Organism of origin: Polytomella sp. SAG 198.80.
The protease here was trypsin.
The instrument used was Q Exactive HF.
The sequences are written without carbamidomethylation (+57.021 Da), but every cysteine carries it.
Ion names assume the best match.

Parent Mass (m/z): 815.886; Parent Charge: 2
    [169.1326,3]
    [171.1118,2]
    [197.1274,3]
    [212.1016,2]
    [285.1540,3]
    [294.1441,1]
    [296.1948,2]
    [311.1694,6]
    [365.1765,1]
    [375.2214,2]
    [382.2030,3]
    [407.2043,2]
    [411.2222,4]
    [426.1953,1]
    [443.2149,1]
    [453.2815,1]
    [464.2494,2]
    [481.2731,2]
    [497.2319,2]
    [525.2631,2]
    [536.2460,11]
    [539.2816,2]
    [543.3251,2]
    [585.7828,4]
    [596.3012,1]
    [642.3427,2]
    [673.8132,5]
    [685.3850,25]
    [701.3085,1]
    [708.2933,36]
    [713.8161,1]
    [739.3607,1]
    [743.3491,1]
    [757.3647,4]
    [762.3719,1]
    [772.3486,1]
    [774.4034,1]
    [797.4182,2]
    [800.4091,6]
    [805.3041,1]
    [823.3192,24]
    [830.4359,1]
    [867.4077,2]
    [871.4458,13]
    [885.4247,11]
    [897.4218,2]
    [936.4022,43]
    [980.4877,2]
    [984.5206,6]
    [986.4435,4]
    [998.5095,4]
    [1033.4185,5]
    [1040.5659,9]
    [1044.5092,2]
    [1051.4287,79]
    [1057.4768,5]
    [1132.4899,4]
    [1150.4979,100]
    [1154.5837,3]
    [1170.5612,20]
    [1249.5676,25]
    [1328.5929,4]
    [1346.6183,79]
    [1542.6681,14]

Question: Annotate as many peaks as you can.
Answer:
y_3: 407.2043
y_4: 536.2460
y_6: 708.2933
y_7: 823.3192
y_8: 936.4022
y_9: 1051.4287
y_10: 1150.4979
y_11: 1249.5676
y_12: 1346.6183
y_12²⁺: 673.8132
b_2: 171.1118
b_3: 285.1540
b_4: 382.2030
b_5: 481.2731
y_7-H2O: 805.3041
y_9-H2O: 1033.4185
y_10-H2O: 1132.4899
b_4-NH3: 365.1765
b_5-NH3: 464.2494
a_5: 453.2815
internal PV-CO: 169.1326
internal PV: 197.1274
internal NP: 212.1016
internal PVV: 296.1948
internal NPV: 311.1694
internal PVVD: 411.2222

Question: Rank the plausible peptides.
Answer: VANPVVDLDGDEMTR
Posterior probability: 99%

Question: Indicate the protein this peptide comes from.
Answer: Isopropylmalate dehydrogenase-like domain-containing protein (PPAR00522_LOCUS9329, A0A7S0V153, Polytomella parva), residues 30 to 44.

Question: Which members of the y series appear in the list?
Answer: y3, y4, y6, y7, y8, y9, y10, y11 and y12.

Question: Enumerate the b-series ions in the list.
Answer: b2, b3, b4 and b5.

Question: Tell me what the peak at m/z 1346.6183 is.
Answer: What appears at m/z 1346.6183 is y_12, namely the last 12 residues (PVVDLDGDEMTR), charge 1+.